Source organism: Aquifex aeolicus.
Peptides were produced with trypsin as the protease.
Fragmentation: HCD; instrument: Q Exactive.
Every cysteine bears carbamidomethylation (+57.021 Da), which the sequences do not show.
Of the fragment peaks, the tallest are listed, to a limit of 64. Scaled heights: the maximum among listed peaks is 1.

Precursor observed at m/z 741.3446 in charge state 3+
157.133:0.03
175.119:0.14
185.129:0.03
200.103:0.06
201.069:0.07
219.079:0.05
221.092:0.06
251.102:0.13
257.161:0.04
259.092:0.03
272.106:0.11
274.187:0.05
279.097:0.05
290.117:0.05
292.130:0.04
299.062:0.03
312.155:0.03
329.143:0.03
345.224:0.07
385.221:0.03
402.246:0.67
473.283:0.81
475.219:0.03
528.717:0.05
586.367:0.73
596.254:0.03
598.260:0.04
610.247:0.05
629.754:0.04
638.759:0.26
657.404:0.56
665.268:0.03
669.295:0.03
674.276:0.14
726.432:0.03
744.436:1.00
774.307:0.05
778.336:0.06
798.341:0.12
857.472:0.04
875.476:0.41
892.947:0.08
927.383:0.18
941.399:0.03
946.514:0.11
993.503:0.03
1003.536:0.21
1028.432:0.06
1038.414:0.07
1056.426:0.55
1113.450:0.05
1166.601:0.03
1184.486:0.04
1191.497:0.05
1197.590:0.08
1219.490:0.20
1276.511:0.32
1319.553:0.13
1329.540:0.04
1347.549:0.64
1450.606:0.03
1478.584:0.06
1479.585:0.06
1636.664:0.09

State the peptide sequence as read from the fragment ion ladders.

The 3+ precursor ion, m/z 741.3446, has neutral mass 2221.012 Da.

y series from the C-terminal end, starting value H2O + H+ (19.018):
y1 175.119: +156.101 = R
y2 274.187: +99.068 = V
y3 345.224: +71.037 = A
y4 402.246: +57.022 = G
y5 473.283: +71.037 = A
y6 586.367: +113.084 = L/I
y7 657.404: +71.037 = A
y8 744.436: +87.032 = S
y9 875.476: +131.040 = M
y10 946.514: +71.038 = A
y11 1003.536: +57.022 = G
y12 1166.601: +163.065 = Y
Delta (MH+ - last y): 1055.42 = an unresolved gap

b series, read from the N-terminus, starting from a proton (1.007):
b2 279.097: +278.090 = a gap that fits D + Y, or F + M, or M + M(+15.99) (order open)
b4 598.260: +319.163 = a gap that fits R + Y (order open)
b5 669.295: +71.035 = A
b6 798.341: +129.046 = E
b7 927.383: +129.042 = E
b8 1056.426: +129.043 = E
b9 1219.490: +163.064 = Y
b10 1276.511: +57.021 = G
b11 1347.549: +71.038 = A
b12 1478.584: +131.035 = M
b14 1636.664: +158.080 = a gap that fits A + S, or G + T (order open)

So far the sequence reads <gap 278.090><gap 319.163>AEEEYGAMSALAGAVR, with masses in place of the unread parts. L stands for leucine or isoleucine, which have the same mass.

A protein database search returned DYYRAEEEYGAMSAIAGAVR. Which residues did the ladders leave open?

278.090: DY, 278.090 by calculation
319.163: YR, 319.164 by calculation
The peptide's calculated mass is 2221.011 Da.

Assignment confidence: very high
Ion assignments: y1 (175.119), y2 (274.187), y3 (345.224), y4 (402.246), y5 (473.283), y6 (586.367), y7 (657.404), y8 (744.436), y9 (875.476), y10 (946.514), y11 (1003.536), y12 (1166.601), b2 (279.097), b4 (598.260), b5 (669.295), b6 (798.341), b7 (927.383), b8 (1056.426), b8(2+) (528.717), b9 (1219.490), b9(2+) (610.247), b10 (1276.511), b10(2+) (638.759), b11 (1347.549), b11(2+) (674.276), b12 (1478.584), b14 (1636.664), y2-NH3 (257.161), y4-NH3 (385.221), y8-H2O (726.432), y9-H2O (857.472), b8-H2O (1038.414), b10-H2O(2+) (629.754), b11-H2O (1329.540), b11-H2O(2+) (665.268), b13-H2O(2+) (774.307), a2 (251.102), a8 (1028.432), a9 (1191.497), a11 (1319.553), internal AI-CO (157.133), internal AI (185.129), internal AGA (200.103), internal MS-H2O (201.069), internal MS (219.079), internal YG (221.092), internal EE (259.092), internal AMS-H2O (272.106), internal AMS (290.117), internal YGA (292.130), b12 isotope (1479.585)